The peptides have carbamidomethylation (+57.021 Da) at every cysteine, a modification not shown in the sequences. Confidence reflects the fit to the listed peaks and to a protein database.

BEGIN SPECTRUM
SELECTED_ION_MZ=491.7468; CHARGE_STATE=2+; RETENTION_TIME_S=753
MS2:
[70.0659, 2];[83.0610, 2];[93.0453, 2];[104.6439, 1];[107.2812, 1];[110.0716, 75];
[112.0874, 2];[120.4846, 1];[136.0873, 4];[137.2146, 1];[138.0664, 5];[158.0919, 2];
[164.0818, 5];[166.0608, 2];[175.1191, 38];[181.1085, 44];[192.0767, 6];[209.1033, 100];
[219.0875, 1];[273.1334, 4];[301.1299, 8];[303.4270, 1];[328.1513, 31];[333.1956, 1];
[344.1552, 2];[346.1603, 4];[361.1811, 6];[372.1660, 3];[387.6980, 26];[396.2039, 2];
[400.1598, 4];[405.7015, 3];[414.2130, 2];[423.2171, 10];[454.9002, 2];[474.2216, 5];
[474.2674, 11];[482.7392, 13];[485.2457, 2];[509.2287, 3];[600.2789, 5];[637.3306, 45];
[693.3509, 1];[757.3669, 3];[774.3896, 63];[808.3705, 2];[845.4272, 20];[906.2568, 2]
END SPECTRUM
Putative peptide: HAHYIADR
Chance of being right: 99%
Modified residues: none
Elemental formula: C43H63N15O12
Theoretical neutral mass: 981.4781 Da
From protein: Aldehyde dehydrogenase (BATR1942_08325, A0ABM5LXD2)
Position in protein: 436-443
Taxon: Bacillus atrophaeus
Neutral mass: 981.479 Da
What each peak is:
- y1, 175.1191
- y3, 361.1811
- y4, 474.2674
- y5, 637.3306
- y6, 774.3896
- y6++, 387.6980
- y7, 845.4272
- y7++, 423.2171
- b2, 209.1033
- b3, 346.1603
- b4, 509.2287
- b6, 693.3509
- b7, 808.3705
- y1-NH3, 158.0919
- y3-NH3, 344.1552
- y6-NH3, 757.3669
- y7-H2O++, 414.2130
- b3-H2O, 328.1513
- a2, 181.1085
- precursor-H2O++, 482.7392
- int. HY-CO, 273.1334
- int. HY, 301.1299
- int. AHY, 372.1660
- H immonium, 110.0716
- R-NH3 immonium, 112.0874

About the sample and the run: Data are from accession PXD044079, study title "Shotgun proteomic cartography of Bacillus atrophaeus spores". Source organism: Bacillus atrophaeus ATCC 9372. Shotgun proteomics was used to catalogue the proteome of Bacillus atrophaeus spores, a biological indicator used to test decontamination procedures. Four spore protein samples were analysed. The sample: strain: ATCC 9372; material: spores; extract: SDS-PAGE single band, trypsin digest. The protease here was trypsin. Note that the instrument was Q Exactive HF.